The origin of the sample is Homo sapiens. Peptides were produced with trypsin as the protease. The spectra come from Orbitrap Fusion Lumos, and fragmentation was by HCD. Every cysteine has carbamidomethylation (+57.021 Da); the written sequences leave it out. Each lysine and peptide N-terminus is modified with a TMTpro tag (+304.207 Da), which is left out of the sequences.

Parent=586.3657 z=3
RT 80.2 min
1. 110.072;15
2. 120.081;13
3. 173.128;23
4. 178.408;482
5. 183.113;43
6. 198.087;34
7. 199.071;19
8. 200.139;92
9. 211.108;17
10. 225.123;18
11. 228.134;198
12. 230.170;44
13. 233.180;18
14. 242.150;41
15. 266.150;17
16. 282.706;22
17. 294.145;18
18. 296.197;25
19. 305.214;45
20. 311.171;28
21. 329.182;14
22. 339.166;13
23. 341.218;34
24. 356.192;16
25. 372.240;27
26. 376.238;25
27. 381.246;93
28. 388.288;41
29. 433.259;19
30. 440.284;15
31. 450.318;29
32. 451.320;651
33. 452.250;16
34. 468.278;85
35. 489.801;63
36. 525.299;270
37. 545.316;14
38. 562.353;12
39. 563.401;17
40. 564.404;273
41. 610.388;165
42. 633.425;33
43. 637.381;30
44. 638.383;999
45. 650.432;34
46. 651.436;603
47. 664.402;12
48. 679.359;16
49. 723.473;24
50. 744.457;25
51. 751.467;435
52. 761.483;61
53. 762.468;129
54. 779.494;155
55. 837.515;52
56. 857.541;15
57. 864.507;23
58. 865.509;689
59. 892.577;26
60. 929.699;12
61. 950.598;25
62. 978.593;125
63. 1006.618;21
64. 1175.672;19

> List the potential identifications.
- YGIINLQSLK (prob. 0.99)

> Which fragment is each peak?
internal-IN-CO 200.139 | internal-IN 228.134 | internal-LQ 242.150 | y2^2 282.706 | intact tag 305.214 | internal-LQS-H2O 311.171 | internal-LQS 329.182 | internal-IIN 341.218 | internal-NLQ 356.192 | y4-H2O^2 381.246 | a1 440.284 | y1 451.320 | b1 468.278 | b2 525.299 | y2 564.404 | a3 610.388 | y3-H2O 633.425 | b3 638.383 | y3 651.436 | a4 723.473 | b4 751.467 | y4-H2O 761.483 | y4-NH3 762.468 | y4 779.494 | a5 837.515 | b5 865.509 | y5 892.577 | a6 950.598 | b6 978.593 | y6 1006.618 | b8-H2O 1175.672

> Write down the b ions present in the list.
b1, b2, b3, b4, b5 and b6.

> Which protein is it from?
DDB1- and CUL4-associated factor 4 (DCAF4, Q8WV16), residues 199 to 208.

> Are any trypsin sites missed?
None present.